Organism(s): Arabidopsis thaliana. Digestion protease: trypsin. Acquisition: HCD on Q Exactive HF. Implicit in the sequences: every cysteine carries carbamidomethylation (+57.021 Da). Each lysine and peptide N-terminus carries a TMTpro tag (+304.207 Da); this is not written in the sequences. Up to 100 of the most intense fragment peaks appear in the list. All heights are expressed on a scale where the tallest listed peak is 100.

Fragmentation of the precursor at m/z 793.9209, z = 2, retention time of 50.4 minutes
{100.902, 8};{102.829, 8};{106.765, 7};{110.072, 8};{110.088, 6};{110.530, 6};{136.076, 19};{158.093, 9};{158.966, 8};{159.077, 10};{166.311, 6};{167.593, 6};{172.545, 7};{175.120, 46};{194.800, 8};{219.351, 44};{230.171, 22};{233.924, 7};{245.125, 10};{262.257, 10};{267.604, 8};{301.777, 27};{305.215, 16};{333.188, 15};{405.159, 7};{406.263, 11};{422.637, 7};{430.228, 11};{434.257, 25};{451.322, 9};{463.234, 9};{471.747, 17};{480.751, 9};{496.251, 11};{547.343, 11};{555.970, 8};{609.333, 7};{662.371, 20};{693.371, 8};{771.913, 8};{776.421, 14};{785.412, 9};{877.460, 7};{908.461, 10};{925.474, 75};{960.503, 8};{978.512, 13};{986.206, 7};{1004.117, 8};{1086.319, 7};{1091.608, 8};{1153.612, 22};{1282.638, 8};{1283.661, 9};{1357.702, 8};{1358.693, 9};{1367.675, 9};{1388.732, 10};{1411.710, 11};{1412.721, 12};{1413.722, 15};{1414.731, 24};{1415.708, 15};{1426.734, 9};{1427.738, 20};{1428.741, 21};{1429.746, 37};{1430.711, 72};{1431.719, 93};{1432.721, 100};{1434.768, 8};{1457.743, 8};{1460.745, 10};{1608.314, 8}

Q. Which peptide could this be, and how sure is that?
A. ELDNTTLYASR - almost certain

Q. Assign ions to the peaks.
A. imm Y at 136.076; y1-NH3 at 158.093; y1 at 175.120; y2-NH3 at 245.125; whole tag at 305.215; y3 at 333.188; a1 at 406.263; int. NTTL at 430.228; b1 at 434.257; y8(2+) at 463.234; y4 at 496.251; b2 at 547.343; y5 at 609.333; b3 at 662.371; b4 at 776.421; prec-NH3(2+) at 785.412; b5 at 877.460; y8-NH3 at 908.461; y8 at 925.474; b6-H2O at 960.503; b6 at 978.512; b7 at 1091.608; b10 at 1412.721; b10 M+1 at 1413.722; b10 M+2 at 1414.731

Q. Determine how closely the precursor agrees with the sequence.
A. Referenced to the computed m/z of 793.9209, the error is 0.0 ppm.

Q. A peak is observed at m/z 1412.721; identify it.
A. m/z 1412.721 is b10: the first 10 residues (ELDNTTLYAS), charge 1+.